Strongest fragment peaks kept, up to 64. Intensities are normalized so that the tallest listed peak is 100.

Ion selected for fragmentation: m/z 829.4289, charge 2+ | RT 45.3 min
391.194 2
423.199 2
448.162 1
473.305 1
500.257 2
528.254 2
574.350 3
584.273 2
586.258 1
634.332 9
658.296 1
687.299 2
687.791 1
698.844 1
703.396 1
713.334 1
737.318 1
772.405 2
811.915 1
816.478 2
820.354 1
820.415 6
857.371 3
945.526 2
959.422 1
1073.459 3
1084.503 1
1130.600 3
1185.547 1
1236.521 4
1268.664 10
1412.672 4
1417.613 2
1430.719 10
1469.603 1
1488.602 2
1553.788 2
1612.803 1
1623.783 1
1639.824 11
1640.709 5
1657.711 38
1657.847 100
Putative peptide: NLYHGQELETLGGVK (prob. 0.99)
Chemical formula: C73H116N20O24
Monoisotopic mass: 1656.8471 Da
Error: -2.3 ppm
Share of listed intensity explained: 61%
Observed mass: 1656.843 Da
Residues the ladder does not order: G5-Q6, L11-G13, V14-K15
Fragment matches: b3 = 391.194 | y5 = 473.305 | a4 = 500.257 | b4 = 528.254 | y6 = 574.350 | b10-H2O(2+) = 584.273 | y12(2+) = 634.332 | y7 = 703.396 | b6 = 713.334 | y14(2+) = 772.405 | y8 = 816.478 | parent-H2O(2+) = 820.415 | y9 = 945.526 | b9 = 1084.503 | y11 = 1130.600 | b10 = 1185.547 | b13 = 1412.672 | y13 = 1430.719 | parent = 1657.847

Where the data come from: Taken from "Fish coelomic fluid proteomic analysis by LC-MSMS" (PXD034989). The digestion used trypsin. Acquisition instrument: timsTOF Pro.